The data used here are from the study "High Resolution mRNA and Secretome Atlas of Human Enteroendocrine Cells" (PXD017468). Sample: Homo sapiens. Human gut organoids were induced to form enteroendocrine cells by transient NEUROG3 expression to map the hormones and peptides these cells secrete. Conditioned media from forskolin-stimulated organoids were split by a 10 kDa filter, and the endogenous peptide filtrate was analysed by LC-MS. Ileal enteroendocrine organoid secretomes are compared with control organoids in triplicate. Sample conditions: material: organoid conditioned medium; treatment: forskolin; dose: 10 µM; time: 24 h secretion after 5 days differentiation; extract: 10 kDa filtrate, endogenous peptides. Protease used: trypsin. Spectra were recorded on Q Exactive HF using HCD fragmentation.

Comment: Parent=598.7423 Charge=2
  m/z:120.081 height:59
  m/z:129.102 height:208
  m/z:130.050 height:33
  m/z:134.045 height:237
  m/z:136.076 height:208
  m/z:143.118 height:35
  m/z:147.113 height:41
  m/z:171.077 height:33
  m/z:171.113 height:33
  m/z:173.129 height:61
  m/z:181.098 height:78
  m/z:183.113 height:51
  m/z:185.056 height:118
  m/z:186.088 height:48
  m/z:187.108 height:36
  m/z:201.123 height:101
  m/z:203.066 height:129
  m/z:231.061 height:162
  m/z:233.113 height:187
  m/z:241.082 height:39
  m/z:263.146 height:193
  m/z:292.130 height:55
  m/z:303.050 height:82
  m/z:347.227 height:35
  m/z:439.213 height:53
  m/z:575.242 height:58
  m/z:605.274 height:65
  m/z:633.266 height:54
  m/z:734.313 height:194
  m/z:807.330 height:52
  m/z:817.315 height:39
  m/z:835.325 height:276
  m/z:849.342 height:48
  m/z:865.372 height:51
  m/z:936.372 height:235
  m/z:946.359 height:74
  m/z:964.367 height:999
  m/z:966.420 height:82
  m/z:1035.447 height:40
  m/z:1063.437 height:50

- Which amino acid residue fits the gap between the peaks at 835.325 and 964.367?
  The difference is 129.042, which corresponds to glutamate (E), residue mass 129.043.

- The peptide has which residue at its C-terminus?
  It is aspartate (D).

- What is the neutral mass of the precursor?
  1195.470 Da. Working: subtract the proton mass 1.00728 from the m/z, then multiply by 2.

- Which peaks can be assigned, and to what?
  134.045,y1
203.066,a2
231.061,b2
233.113,y2
575.242,b5
807.330,a7
817.315,b7-H2O
835.325,b7
865.372,y7
936.372,a8
946.359,b8-H2O
964.367,b8
966.420,y8
1035.447,a9
1063.437,b9

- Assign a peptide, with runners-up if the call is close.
  DDTSRMEEVD
Chance of being right: 99%
Could also be: nothing close

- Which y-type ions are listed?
  y1, y2, y7 and y8.

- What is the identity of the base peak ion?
  m/z 964.367 = b8; the first 8 residues (DDTSRMEE), charge 1+.

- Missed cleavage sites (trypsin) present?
  The peptide has 1, after R5.